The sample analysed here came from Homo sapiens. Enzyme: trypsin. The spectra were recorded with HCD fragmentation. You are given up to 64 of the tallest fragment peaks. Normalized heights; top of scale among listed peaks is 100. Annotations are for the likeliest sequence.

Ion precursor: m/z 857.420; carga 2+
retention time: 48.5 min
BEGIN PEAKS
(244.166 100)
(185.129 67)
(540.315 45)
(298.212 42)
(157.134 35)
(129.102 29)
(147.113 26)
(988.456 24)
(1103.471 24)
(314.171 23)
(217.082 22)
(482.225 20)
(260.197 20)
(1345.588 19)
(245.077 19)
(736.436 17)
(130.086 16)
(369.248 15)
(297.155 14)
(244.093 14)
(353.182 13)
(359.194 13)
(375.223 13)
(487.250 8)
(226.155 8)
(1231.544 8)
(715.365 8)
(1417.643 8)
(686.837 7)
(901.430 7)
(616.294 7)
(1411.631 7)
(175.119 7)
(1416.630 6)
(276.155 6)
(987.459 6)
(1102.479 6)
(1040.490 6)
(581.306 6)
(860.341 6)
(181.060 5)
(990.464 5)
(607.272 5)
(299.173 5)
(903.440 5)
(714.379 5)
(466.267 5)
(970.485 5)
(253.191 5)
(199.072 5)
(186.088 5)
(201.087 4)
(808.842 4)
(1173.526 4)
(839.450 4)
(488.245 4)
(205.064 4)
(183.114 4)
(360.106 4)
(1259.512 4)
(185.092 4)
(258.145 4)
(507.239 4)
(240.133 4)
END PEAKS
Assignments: 129.102 (y1-H2O), 130.086 (y1-NH3), 147.113 (y1), 157.134 (a2), 185.129 (b2), 186.088 (int AN), 226.155 (y2-H2O), 244.093 (int QD), 244.166 (y2), 298.212 (b3), 299.173 (int LAN), 359.194 (y3), 369.248 (b4), 466.267 (b5-NH3), 487.250 (y4), 607.272 (y11-H2O++), 616.294 (y5), 715.365 (y6), 901.430 (y8), 988.456 (y9), 1103.471 (y10), 1231.544 (y11), 1345.588 (y12), 1416.630 (y13), 1417.643 (y13 isotope)
ID: ALLANQDSGEVQ[Deamidated]QDPK
Confidence in the match: 80%
Alternative assignments: ALLANQDSGEVQQ[Deamidated]DPK (confidence 15%)
Measured neutral mass: 1712.825 Da